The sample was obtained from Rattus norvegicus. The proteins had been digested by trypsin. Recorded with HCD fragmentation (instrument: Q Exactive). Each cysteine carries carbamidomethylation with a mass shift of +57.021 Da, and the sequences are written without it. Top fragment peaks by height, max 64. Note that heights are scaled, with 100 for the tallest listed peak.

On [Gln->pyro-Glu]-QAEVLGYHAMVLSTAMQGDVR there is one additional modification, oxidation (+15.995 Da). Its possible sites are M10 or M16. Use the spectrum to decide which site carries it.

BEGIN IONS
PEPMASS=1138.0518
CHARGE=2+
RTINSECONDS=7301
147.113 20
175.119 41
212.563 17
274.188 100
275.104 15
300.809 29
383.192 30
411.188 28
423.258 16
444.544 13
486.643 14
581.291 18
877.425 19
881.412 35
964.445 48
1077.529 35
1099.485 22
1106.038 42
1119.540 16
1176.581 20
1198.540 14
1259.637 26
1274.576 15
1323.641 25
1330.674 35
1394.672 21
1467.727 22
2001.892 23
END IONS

Fits M10, not M16: y9 at 964.445, y10 at 1077.529 and b10 at 1099.485. Answer: M10 ([Gln->pyro-Glu]-QAEVLGYHAM[Oxidation]VLSTAMQGDVR).

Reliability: almost certain
Interpreted peaks:
- 175.119: y1
- 274.188: y2
- 383.192: a4
- 411.188: b4
- 581.291: b6
- 877.425: y8
- 881.412: b8
- 964.445: y9
- 1077.529: y10
- 1099.485: b10
- 1106.038: precursor-CH4SO++
- 1176.581: y11
- 1198.540: b11
- 1259.637: y12-CH4SO
- 1323.641: y12
- 1330.674: y13-CH4SO
- 1394.672: y13
- 1467.727: y14-CH4SO
- 2001.892: b19